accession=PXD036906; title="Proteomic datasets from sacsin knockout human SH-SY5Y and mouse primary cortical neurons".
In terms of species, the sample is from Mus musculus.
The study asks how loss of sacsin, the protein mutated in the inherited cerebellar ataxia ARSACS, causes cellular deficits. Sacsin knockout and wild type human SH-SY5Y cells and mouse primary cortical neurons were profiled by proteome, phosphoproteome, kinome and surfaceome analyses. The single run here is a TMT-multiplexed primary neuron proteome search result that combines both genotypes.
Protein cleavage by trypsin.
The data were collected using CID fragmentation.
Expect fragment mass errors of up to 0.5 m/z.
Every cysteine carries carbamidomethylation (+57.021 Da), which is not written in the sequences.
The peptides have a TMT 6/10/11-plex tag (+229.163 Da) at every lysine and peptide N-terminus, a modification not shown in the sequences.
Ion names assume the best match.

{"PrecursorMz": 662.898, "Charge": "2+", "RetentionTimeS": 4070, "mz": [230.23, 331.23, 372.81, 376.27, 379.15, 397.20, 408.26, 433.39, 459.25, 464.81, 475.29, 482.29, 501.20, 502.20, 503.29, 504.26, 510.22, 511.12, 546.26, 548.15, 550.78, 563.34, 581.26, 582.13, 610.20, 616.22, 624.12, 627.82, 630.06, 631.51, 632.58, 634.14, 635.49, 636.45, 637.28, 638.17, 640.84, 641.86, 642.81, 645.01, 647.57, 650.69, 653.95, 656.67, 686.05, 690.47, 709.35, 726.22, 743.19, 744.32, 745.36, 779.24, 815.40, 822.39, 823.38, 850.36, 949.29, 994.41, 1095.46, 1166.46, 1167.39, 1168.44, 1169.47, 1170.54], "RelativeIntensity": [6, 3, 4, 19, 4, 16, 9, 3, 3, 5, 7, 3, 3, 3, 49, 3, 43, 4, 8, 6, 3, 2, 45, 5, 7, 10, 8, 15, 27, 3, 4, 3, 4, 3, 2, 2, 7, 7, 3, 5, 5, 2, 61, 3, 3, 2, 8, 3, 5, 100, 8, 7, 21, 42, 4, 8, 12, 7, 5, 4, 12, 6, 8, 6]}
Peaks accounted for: b1 = 331.23 | y1 = 376.27 | b3 = 503.29 | b3 isotope = 504.26 | y3 = 546.26 | b4 = 616.22 | precursor-H2O++ = 653.95 | y4 = 709.35 | b5 = 779.24 | y5 = 822.39 | y5 isotope = 823.38 | b6 = 850.36 | b7 = 949.29 | y7 = 994.41
Candidates:
1. TGDLYAVK (almost certain)
PTMs: only the fixed ones; Theoretical neutral mass: 1323.7804 Da; Matched intensity: 34%; Bond coverage: 6 of 7; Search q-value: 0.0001; Protein match: Serine/threonine-protein kinase TBK1 (Tbk1, Q9WUN2); Residues: 31-38; Residues the ladder does not order: G2-D3